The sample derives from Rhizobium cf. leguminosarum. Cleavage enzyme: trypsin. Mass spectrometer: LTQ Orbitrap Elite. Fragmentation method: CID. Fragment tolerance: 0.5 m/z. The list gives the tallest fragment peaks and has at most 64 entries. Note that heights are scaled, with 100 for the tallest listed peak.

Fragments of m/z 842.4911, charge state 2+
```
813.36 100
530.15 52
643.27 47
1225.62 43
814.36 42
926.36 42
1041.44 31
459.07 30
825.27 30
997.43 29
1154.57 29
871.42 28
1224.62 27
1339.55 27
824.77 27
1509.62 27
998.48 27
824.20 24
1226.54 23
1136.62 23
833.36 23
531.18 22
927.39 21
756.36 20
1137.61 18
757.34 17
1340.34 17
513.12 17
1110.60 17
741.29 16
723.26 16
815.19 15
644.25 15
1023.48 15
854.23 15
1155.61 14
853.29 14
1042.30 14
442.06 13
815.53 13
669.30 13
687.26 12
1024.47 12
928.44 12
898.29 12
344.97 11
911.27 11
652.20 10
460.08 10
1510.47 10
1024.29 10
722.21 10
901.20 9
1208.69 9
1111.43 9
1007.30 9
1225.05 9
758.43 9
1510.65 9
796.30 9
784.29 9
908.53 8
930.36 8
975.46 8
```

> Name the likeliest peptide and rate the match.
#1 STTAVNLALGLLANGLR: very strong, 99%

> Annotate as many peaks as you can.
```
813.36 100 y_8
530.15 52 y_5
643.27 47 y_6
1225.62 43 b_13
814.36 42 y_8 13C
926.36 42 y_9
1041.44 31 b_11
459.07 30 y_4
825.27 30 unknown
997.43 29 y_10
1154.57 29 b_12
871.42 28 b_9
1224.62 27 y_12
1339.55 27 b_14
824.77 27 unknown
1509.62 27 b_16
998.48 27 unknown
824.20 24 unknown
1226.54 23 b_13 13C
1136.62 23 b_12-H2O
833.36 23 prec-H2O++
531.18 22 y_5 13C
927.39 21 y_9 13C
756.36 20 y_7
1137.61 18 b_12-H2O 13C
757.34 17 unknown
1340.34 17 unknown
513.12 17 y_5-NH3
1110.60 17 y_11
741.29 16 b_8-NH3
723.26 16 unknown
815.19 15 unknown
644.25 15 y_6 13C
1023.48 15 b_11-H2O
854.23 15 unknown
1155.61 14 b_12 13C
853.29 14 b_9-H2O
1042.30 14 b_11 13C
442.06 13 b_5-H2O or y_4-NH3
815.53 13 unknown
669.30 13 b_7-H2O
687.26 12 b_7
1024.47 12 unknown
928.44 12 unknown
898.29 12 unknown
344.97 11 y_3
911.27 11 b_10-NH3
652.20 10 unknown
460.08 10 b_5
1510.47 10 b_16 13C
1024.29 10 b_11-H2O 13C
722.21 10 unknown
901.20 9 unknown
1208.69 9 unknown
1111.43 9 y_11 13C
1007.30 9 unknown
1225.05 9 unknown
758.43 9 unknown
1510.65 9 unknown
796.30 9 y_8-NH3
784.29 9 unknown
908.53 8 unknown
930.36 8 unknown
975.46 8 unknown
```